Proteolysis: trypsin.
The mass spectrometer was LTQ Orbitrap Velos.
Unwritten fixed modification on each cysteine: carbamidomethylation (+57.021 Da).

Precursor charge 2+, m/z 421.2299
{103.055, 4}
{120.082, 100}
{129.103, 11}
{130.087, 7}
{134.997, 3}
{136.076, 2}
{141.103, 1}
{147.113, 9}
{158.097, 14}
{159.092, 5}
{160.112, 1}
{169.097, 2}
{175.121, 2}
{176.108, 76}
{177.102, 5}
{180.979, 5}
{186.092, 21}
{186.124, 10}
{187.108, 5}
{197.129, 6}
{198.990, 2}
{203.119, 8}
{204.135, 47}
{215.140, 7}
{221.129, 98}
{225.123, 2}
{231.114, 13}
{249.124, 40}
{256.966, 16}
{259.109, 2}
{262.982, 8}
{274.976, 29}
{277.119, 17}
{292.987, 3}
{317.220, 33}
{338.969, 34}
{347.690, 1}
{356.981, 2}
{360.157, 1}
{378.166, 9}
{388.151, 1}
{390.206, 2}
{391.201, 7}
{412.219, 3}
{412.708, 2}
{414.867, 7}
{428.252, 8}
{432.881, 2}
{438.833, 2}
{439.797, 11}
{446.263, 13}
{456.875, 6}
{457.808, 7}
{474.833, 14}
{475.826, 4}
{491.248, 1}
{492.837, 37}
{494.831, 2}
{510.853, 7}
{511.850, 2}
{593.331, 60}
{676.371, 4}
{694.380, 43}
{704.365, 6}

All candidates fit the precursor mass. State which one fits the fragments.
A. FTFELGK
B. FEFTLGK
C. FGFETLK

Candidate A: FTFELGK.

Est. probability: 99%
Ion assignments: 147.113 y1, 204.135 y2, 317.220 y3, 446.263 y4, 593.331 y5, 694.380 y6, 347.690 y6++, 249.124 b2, 129.103 y1-H2O, 130.087 y1-NH3, 186.124 y2-H2O, 187.108 y2-NH3, 428.252 y4-H2O, 676.371 y6-H2O, 231.114 b2-H2O, 221.129 a2, 412.219 precursor-H2O++, 259.109 internal-FE-H2O, 277.119 internal-FE, 360.157 internal-TFE-H2O, 378.166 internal-TFE, 390.206 internal-FEL, 491.248 internal-TFEL, 120.082 Imm-F